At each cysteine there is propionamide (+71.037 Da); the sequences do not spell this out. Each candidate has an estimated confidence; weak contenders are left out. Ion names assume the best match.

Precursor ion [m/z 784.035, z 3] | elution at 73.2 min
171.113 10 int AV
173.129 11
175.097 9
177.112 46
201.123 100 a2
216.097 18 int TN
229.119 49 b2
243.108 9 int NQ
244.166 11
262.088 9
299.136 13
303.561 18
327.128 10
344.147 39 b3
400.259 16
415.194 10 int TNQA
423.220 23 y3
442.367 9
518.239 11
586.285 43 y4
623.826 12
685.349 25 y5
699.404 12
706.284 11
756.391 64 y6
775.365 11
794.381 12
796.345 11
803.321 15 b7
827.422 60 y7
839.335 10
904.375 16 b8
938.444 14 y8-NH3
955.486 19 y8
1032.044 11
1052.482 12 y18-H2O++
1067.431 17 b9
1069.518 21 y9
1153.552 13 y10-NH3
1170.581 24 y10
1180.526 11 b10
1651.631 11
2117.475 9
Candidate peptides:
- DLDPTNM(+15.99)TYITNQAAVYFEK 99%
Modifications: oxidation on M7
Chemical formula: C104H156N24O36S
Theoretical neutral mass: 2349.0835 Da
Intensity explained: 69%
Cleavages seen: 13 of 19
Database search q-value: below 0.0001
Order not shown by the fragments: D1-L2, P4-M7, F18-K20

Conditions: The sample was sourced from Bos taurus. Sample details: strain: German Holstein; material: kidney cortex and medulla; medium: total mixed ration, 15% crude protein. Proteolytic enzyme: trypsin. Analysis was carried out on Q Exactive HF.